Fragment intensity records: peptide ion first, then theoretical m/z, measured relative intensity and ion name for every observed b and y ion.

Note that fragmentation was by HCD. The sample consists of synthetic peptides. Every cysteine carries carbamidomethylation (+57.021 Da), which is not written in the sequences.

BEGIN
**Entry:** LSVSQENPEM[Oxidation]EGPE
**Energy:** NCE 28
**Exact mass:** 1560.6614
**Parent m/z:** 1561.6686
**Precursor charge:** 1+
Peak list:
[245.113, 30] <y_2> / [578.213, 110] <y_5> / [644.325, 30] <b_6> / [758.368, 110] <b_7>
[804.308, 999] <y_7> / [918.351, 170] <y_8> / [984.463, 80] <b_9> / [1047.394, 40] <y_9>
[1131.499, 60] <b_10> / [1175.452, 30] <y_10> / [1260.541, 80] <b_11>
END

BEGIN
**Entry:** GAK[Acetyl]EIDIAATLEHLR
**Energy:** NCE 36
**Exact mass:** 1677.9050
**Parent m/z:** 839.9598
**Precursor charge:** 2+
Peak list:
[129.066, 80] <b_2> / [175.119, 150] <y_1> / [288.203, 90] <y_2> / [299.171, 999] <b_3>
[425.262, 320] <y_3> / [428.214, 350] <b_4> / [541.298, 50] <b_5> / [554.305, 110] <y_4>
[656.325, 50] <b_6> / [667.389, 120] <y_5> / [768.436, 230] <y_6> / [839.473, 490] <y_7>
[910.510, 869] <y_8> / [1023.595, 539] <y_9> / [1138.621, 849] <y_10> / [1251.706, 450] <y_11>
[1380.748, 280] <y_12>
END

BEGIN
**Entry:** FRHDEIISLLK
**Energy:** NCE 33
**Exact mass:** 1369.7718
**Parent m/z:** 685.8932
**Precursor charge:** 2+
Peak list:
[147.113, 970] <y_1> / [260.197, 767] <y_2> / [304.177, 174] <b_2> / [343.156, 217] <b_5 2+>
[373.281, 174] <y_3> / [399.698, 275] <b_6 2+> / [441.236, 58] <b_3> / [456.240, 362] <b_7 2+>
[460.313, 275] <y_4> / [499.756, 999] <b_8 2+> / [534.308, 58] <y_9 2+> / [556.263, 869] <b_4>
[573.397, 58] <y_5> / [612.840, 43] <b_10 2+> / [685.305, 854] <b_5> / [798.389, 536] <b_6>
[815.524, 58] <y_7> / [911.473, 348] <b_7> / [998.505, 492] <b_8> / [1067.609, 130] <y_9>
[1111.589, 796] <b_9> / [1224.674, 348] <b_10>
END

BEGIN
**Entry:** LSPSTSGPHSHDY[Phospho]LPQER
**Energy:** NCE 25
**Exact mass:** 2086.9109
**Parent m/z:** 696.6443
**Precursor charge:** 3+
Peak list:
[201.123, 167] <b_2> / [529.273, 42] <y_4> / [729.812, 83] <y_11 2+> / [758.322, 125] <y_12 2+>
[801.838, 208] <y_13 2+> / [852.362, 333] <y_14 2+> / [895.878, 375] <y_15 2+> / [944.405, 999] <y_16 2+>
[987.921, 83] <y_17 2+>
END

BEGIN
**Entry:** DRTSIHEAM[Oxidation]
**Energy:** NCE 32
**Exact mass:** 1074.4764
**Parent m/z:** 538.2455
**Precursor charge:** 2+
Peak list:
[166.053, 370] <y_1> / [237.090, 190] <y_2> / [272.135, 30] <b_2> / [355.683, 669] <b_6 2+>
[366.133, 50] <y_3> / [373.183, 10] <b_3> / [420.204, 999] <b_7 2+> / [455.723, 559] <b_8 2+>
[460.215, 60] <b_4> / [480.732, 110] <y_8 2+> / [503.192, 100] <y_4> / [573.299, 569] <b_5>
[710.358, 460] <b_6> / [804.356, 30] <y_7> / [839.401, 210] <b_7> / [910.438, 90] <b_8>
END

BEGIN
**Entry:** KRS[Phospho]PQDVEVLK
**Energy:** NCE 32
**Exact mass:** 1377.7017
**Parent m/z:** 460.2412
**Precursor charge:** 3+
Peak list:
[147.113, 769] <y_1> / [226.604, 60] <b_3 2+> / [260.197, 360] <y_2> / [275.131, 100] <b_4 2+>
[285.203, 60] <b_2> / [339.160, 160] <b_5 2+> / [359.265, 160] <y_3> / [396.674, 440] <b_6 2+>
[446.208, 310] <b_7 2+> / [452.202, 150] <b_3> / [464.261, 230] <y_8 2+> / [488.308, 260] <y_4>
[510.729, 999] <b_8 2+> / [549.254, 20] <b_4> / [560.263, 270] <b_9 2+> / [587.376, 220] <y_5>
[616.805, 30] <b_10 2+> / [625.811, 30] <y_10 2+> / [677.313, 100] <b_5> / [702.403, 320] <y_6>
[792.340, 120] <b_6> / [830.462, 60] <y_7> / [891.408, 30] <b_7> / [927.515, 50] <y_8>
[1020.451, 200] <b_8> / [1119.519, 60] <b_9>
END

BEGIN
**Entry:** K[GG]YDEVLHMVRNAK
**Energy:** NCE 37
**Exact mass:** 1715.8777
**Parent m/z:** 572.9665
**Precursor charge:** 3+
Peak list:
[136.074, 200] <Y immonium> / [147.113, 200] <y_1> / [218.150, 40] <y_2> / [294.185, 30] <y_5 2+>
[332.193, 50] <y_3> / [428.235, 440] <y_7 2+> / [484.777, 90] <y_8 2+> / [488.294, 160] <y_4>
[521.235, 50] <b_3> / [534.311, 130] <y_9 2+> / [587.362, 380] <y_5> / [598.832, 150] <y_10 2+>
[650.278, 70] <b_4> / [656.346, 519] <y_11 2+> / [718.403, 969] <y_6> / [737.877, 509] <y_12 2+>
[749.346, 60] <b_5> / [855.462, 999] <y_7> / [862.430, 40] <b_6> / [968.546, 410] <y_8>
[1067.614, 120] <y_9> / [1196.657, 60] <y_10> / [1311.684, 50] <y_11>
END

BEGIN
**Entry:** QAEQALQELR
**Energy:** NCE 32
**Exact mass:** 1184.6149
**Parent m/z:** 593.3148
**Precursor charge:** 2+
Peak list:
[175.119, 270] <y_1> / [200.103, 222] <b_2> / [288.203, 412] <y_2> / [329.146, 301] <b_3>
[329.698, 16] <y_5 2+> / [417.246, 317] <y_3> / [529.285, 32] <y_9 2+> / [545.304, 714] <y_4>
[658.388, 856] <y_5> / [729.425, 999] <y_6> / [857.484, 555] <y_7> / [986.527, 761] <y_8>
[1057.564, 206] <y_9>
END